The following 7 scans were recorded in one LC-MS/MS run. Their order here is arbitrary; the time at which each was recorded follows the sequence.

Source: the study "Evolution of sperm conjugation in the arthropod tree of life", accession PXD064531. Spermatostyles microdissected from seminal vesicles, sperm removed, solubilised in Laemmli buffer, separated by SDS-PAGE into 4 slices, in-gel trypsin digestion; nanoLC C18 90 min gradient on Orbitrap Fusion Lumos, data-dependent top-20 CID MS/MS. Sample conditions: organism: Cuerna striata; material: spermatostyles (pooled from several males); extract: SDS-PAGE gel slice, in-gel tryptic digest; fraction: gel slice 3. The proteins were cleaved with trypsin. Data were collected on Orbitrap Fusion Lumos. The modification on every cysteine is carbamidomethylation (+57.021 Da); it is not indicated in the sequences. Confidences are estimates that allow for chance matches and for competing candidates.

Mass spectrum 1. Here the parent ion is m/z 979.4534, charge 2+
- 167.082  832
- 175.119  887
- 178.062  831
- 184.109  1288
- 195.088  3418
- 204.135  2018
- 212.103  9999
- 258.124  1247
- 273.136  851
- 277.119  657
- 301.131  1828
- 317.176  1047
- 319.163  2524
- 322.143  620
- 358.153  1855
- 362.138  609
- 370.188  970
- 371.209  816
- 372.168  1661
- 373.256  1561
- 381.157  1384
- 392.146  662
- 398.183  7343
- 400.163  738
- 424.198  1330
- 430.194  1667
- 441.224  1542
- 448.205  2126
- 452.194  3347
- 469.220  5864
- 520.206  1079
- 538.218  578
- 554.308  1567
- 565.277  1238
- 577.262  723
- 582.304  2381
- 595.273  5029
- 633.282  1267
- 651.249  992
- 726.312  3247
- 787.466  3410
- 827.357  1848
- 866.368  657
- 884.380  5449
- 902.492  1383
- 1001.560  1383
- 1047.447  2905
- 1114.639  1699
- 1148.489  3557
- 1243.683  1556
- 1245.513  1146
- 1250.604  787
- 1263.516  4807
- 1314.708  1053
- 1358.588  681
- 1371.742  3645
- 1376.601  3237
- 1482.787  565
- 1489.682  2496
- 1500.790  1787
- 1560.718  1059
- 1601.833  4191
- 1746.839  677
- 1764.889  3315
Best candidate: PNWALIDTYGTMFEDGK, 90%; else NPWALIDTYGTMFEDGK, 10%
The peaks leave doubt about the order of one residue pair.
Marked peaks (first sequence): 184.109 [a2], 204.135 [y2], 212.103 [b2], 258.124 [int(WA)], 273.136 [int(NW-28)], 277.119 [int(FE)], 301.131 [int(NW)], 319.163 [y3], 370.188 [a3], 371.209 [int(WAL)], 372.168 [int(NWA)], 381.157 [b3-17], 392.146 [int(FED)], 398.183 [b3], 430.194 [y4-18], 441.224 [a4], 448.205 [y4], 452.194 [b4-17], 469.220 [b4], 554.308 [a5], 565.277 [b5-17], 577.262 [y5-18], 582.304 [b5], 595.273 [y5], 726.312 [y6], 827.357 [y7], 866.368 [y8-18], 884.380 [y8], 1047.447 [y9], 1148.489 [y10], 1245.513 [y11-18], 1263.516 [y11], 1358.588 [y12-18], 1376.601 [y12], 1489.682 [y13], 1560.718 [y14]
tR = 106.8 min

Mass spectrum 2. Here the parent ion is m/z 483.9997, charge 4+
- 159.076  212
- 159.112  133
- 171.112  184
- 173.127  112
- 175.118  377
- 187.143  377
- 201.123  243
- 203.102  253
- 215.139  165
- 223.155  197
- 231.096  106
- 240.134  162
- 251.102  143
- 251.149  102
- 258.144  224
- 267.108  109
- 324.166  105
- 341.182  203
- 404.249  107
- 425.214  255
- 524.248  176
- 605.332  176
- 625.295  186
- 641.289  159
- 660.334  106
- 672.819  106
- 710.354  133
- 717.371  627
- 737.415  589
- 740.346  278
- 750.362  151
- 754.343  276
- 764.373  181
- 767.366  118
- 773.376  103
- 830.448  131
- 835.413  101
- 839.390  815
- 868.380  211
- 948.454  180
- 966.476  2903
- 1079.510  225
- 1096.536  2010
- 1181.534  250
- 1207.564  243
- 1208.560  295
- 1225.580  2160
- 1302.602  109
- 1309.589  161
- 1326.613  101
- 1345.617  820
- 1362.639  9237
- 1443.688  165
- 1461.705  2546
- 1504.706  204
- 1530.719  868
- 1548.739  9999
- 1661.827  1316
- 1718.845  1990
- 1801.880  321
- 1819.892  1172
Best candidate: ITGISVHETRPTSEYSR, 99%
Marked peaks: 159.076 [int(TG)], 171.112 [int(GI)], 173.127 [int(IS-28)], 175.118 [y1], 187.143 [a2], 201.123 [int(IS)], 203.102 [int(ET-28)], 215.139 [b2], 231.096 [int(ET)], 240.134 [int(GIS-18)], 251.102 [int(YS)], 258.144 [int(GIS)], 267.108 [int(HE)], 324.166 [int(SVH)], 425.214 [y3], 641.289 [y5], 672.819 [y11-18^2+], 839.390 [y7], 1079.510 [y9-17], 1096.536 [y9], 1207.564 [y10-18], 1208.560 [y10-17], 1225.580 [y10], 1345.617 [y11-17], 1362.639 [y11], 1443.688 [y12-18], 1461.705 [y12], 1530.719 [y13-18], 1548.739 [y13], 1661.827 [y14], 1718.845 [y15], 1801.880 [y16-18], 1819.892 [y16]
tR = 45.1 min

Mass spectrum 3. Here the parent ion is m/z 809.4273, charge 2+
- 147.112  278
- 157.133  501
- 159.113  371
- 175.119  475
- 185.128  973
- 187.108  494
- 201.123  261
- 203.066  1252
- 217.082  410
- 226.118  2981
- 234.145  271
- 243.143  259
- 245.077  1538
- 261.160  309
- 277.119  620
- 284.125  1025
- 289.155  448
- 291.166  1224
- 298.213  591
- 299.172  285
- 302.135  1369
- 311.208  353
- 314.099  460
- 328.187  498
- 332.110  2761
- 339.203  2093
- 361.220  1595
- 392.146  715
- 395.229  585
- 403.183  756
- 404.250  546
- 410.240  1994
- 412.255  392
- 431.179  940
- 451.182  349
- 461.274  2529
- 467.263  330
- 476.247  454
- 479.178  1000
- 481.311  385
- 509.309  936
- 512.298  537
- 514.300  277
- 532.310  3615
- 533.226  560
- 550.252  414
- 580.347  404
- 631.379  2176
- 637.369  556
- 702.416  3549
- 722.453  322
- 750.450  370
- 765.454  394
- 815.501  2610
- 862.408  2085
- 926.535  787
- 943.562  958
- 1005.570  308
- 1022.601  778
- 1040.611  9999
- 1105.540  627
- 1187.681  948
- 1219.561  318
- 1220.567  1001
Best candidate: VSDEFPQIAVAGLGSK, 99%
Marked peaks: 147.112 [y1], 157.133 [int(IA-28)], 159.113 [a2], 185.128 [int(IA)], 187.108 [b2], 203.066 [int(SD)], 217.082 [int(DE-28)], 226.118 [int(PQ)], 234.145 [y2], 245.077 [int(DE)], 277.119 [int(EF)], 284.125 [b3-18], 291.166 [y3], 299.172 [int(AVAG)], 302.135 [b3], 314.099 [int(SDE-18)], 332.110 [int(SDE)], 339.203 [int(PQI)], 392.146 [int(DEF)], 403.183 [a4], 404.250 [y4], 410.240 [int(PQIA)], 412.255 [int(QIAV)], 431.179 [b4], 461.274 [y5], 479.178 [int(SDEF)], 509.309 [int(PQIAV)], 512.298 [y11-17^2+], 514.300 [y6-18], 532.310 [y6], 580.347 [int(PQIAVA)], 631.379 [y7], 702.416 [y8], 815.501 [y9], 926.535 [y10-17], 943.562 [y10], 1022.601 [y11-18], 1040.611 [y11], 1187.681 [y12]
tR = 87.0 min

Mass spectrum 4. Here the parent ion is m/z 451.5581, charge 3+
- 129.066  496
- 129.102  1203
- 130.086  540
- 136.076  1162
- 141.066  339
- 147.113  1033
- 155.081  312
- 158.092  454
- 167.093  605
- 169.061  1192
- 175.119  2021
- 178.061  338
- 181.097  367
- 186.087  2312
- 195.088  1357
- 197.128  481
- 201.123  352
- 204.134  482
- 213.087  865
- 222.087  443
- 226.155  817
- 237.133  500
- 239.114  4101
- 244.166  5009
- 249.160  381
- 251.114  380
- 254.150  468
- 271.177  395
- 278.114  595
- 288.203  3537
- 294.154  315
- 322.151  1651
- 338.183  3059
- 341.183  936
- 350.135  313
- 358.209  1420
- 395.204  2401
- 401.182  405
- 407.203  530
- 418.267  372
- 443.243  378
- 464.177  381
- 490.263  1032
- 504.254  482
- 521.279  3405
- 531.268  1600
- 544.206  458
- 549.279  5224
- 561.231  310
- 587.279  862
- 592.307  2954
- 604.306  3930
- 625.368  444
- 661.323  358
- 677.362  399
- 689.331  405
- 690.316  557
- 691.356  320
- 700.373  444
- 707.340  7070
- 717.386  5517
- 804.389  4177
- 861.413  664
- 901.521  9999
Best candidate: THVGPGPN[Deamidated]AYNPK, 99%
Marked peaks: 129.102 [y1-18], 130.086 [y1-17], 136.076 [imm(Y)], 147.113 [y1], 155.081 [int(GP)], 213.087 [int(PN[Deamidated])], 226.155 [y2-18], 237.133 [int(HV)], 239.114 [b2], 244.166 [y2], 254.150 [int(VGP)], 278.114 [int(YN)], 294.154 [int(HVG)], 338.183 [b3], 341.183 [y3-17], 350.135 [int(N[Deamidated]AY)], 358.209 [y3], 395.204 [b4], 464.177 [int(N[Deamidated]AYN)], 531.268 [b6-18], 549.279 [b6], 561.231 [int(PN[Deamidated]AYN)], 592.307 [y5], 690.316 [y6-17], 707.340 [y6], 804.389 [y7], 861.413 [y8]
tR = 37.0 min

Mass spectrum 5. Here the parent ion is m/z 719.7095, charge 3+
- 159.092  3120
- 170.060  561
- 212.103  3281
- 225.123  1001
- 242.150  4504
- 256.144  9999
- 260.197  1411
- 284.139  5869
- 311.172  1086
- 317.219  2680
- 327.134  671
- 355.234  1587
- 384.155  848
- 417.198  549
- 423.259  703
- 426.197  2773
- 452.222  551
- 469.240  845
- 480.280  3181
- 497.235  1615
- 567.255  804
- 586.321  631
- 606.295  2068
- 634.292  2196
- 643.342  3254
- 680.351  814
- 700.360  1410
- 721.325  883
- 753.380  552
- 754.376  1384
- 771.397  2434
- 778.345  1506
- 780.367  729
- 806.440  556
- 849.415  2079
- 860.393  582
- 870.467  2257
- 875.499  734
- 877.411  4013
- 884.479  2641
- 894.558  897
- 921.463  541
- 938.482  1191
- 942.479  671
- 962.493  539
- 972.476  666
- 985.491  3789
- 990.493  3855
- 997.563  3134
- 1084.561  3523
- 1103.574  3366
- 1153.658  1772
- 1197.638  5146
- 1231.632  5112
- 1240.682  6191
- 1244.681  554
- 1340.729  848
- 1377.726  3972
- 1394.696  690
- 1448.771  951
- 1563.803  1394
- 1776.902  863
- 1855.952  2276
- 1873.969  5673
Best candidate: PWPNVDAHSGVLLQYYGLK, 99%
Marked peaks: 159.092 [imm(W)], 212.103 [int(PN)], 242.150 [int(LQ)], 256.144 [a2], 260.197 [y2], 284.139 [b2], 311.172 [int(PNV)], 317.219 [y3], 327.134 [int(YY)], 355.234 [int(LLQ)], 384.155 [int(YYG)], 426.197 [int(PNVD)], 480.280 [y4], 497.235 [int(YYGL)], 634.292 [int(PNVDAH)], 643.342 [y5], 754.376 [y6-17], 771.397 [y6], 780.367 [b7], 884.479 [y7], 997.563 [y8], 1153.658 [y10], 1240.682 [y11], 1377.726 [y12], 1448.771 [y13], 1563.803 [y14], 1776.902 [y16], 1855.952 [y17-18], 1873.969 [y17]
tR = 93.3 min

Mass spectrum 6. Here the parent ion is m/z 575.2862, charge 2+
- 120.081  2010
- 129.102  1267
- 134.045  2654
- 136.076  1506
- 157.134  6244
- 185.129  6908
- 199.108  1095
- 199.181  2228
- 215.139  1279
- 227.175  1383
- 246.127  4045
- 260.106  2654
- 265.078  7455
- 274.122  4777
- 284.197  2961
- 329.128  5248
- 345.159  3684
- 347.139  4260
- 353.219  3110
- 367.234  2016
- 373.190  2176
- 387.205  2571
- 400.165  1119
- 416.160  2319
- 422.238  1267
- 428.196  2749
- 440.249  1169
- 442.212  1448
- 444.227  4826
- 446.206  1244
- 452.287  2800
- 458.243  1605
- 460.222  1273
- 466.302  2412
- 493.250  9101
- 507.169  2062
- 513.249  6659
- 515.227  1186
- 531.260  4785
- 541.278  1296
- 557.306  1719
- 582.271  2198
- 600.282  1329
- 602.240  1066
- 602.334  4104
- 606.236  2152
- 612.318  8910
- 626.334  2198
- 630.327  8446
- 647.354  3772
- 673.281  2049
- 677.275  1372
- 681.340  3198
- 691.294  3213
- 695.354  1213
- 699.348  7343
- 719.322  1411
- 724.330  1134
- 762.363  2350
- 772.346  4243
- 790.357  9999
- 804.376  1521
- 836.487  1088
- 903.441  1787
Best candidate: AIVCSVCLLD, 99%
Marked peaks: 134.045 [y1], 157.134 [a2], 185.129 [b2], 284.197 [b3], 329.128 [int(VCS-18)], 347.139 [int(VCS)], 373.190 [int(IVC)], 387.205 [int(CLL)], 444.227 [b4], 446.206 [int(VCSV)], 460.222 [int(IVCS)], 507.169 [int(CSVC)], 513.249 [b5-18], 531.260 [b5], 602.334 [a6], 612.318 [b6-18], 630.327 [b6], 762.363 [a7], 772.346 [b7-18], 790.357 [b7], 903.441 [b8]
tR = 91.7 min

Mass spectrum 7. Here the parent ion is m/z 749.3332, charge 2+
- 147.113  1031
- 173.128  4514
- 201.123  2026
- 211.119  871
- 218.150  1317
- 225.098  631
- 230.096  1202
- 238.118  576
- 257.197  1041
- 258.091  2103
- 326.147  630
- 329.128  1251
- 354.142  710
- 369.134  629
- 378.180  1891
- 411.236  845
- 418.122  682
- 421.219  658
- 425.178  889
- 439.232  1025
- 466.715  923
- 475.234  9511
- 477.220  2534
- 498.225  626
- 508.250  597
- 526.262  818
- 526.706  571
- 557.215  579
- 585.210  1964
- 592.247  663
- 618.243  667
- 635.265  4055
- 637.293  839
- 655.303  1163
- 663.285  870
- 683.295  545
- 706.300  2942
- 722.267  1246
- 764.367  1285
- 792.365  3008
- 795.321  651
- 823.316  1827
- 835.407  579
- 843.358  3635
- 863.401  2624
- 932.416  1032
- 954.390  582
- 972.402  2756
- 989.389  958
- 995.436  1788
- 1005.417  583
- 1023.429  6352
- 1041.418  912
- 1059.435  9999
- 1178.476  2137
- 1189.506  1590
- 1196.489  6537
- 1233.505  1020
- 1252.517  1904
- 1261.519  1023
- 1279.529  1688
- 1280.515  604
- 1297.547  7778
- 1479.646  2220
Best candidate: TVTHSQ[Deamidated]HACPCAK, 99%
Marked peaks: 147.113 [y1], 173.128 [a2], 201.123 [b2], 218.150 [y2], 225.098 [int(HS)], 230.096 [int(CP-28)], 258.091 [int(CP)], 326.147 [int(THS)], 329.128 [int(ACP)], 354.142 [int(HSQ[Deamidated])], 369.134 [int(HAC)], 378.180 [y3], 411.236 [a4], 418.122 [int(CPC)], 421.219 [b4-18], 425.178 [int(SQ[Deamidated]HA)], 439.232 [b4], 475.234 [y4], 508.250 [b5-18], 526.262 [b5], 618.243 [y5-17], 635.265 [y5], 637.293 [b6-18], 655.303 [b6], 706.300 [y6], 764.367 [a7], 792.365 [b7], 835.407 [a8], 843.358 [y7], 863.401 [b8], 972.402 [y8], 995.436 [a9], 1005.417 [b9-18], 1023.429 [b9], 1041.418 [y9-18], 1059.435 [y9], 1178.476 [y10-18], 1196.489 [y10], 1252.517 [a11], 1279.529 [y11-18], 1280.515 [b11], 1297.547 [y11]
tR = 19.9 min